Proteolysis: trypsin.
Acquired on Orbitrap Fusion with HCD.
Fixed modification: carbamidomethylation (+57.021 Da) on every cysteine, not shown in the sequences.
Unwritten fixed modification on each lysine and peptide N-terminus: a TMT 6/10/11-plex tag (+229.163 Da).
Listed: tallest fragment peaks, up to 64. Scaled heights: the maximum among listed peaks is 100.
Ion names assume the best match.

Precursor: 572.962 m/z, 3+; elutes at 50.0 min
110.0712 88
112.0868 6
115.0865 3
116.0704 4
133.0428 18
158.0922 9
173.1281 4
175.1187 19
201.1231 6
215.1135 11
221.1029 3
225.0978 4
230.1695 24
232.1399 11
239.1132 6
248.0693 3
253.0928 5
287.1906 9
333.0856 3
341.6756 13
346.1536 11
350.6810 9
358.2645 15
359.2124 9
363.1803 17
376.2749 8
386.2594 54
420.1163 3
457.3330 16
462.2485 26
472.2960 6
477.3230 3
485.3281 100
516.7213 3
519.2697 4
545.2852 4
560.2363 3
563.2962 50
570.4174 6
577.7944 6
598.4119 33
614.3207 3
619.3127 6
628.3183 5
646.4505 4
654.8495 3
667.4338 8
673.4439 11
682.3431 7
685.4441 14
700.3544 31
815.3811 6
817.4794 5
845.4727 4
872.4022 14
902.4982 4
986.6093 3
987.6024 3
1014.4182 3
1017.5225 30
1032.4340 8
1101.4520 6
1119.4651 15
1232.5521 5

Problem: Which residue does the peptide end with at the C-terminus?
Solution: That is arginine (R).

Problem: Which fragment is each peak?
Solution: imm. H = 110.0712, imm. R-17 = 112.0868, imm. C(cam) = 133.0428, y1-17 = 158.0922, int IS-28 = 173.1281, y1 = 175.1187, int IS = 201.1231, y2-17 = 215.1135, int HT-18 = 221.1029, int DH-28 = 225.0978, intact tag = 230.1695, y2 = 232.1399, int HT = 239.1132, int SC = 248.0693, int DH = 253.0928, b1 = 287.1906, int CGD = 333.0856, y6-18^2 = 341.6756, y3-17 = 346.1536, y6^2 = 350.6810, a2 = 358.2645, y3 = 363.1803, b2 = 386.2594, int SCGD = 420.1163, a3 = 457.3330, y4 = 462.2485, b3 = 485.3281, y9^2 = 516.7213, y5-18 = 545.2852, y10^2 = 560.2363, y5 = 563.2962, a4 = 570.4174, b9^2 = 577.7944, b4 = 598.4119, b10-18^2 = 619.3127, b10^2 = 628.3183, b5-18 = 667.4338, y6-18 = 682.3431, b5 = 685.4441, y6 = 700.3544, y7 = 815.3811, a6 = 817.4794, b6 = 845.4727, y8 = 872.4022, b7 = 902.4982, y9-18 = 1014.4182, b8 = 1017.5225, y9 = 1032.4340, y10-18 = 1101.4520, y10 = 1119.4651, y11 = 1232.5521

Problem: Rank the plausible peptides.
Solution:
#1 GVVISCGDHTVMGR	0.99

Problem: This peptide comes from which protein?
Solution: Sodium/potassium-transporting ATPase subunit alpha (Atpalpha, P13607), residues 274 to 287 (other genes whose proteins hold it: 4).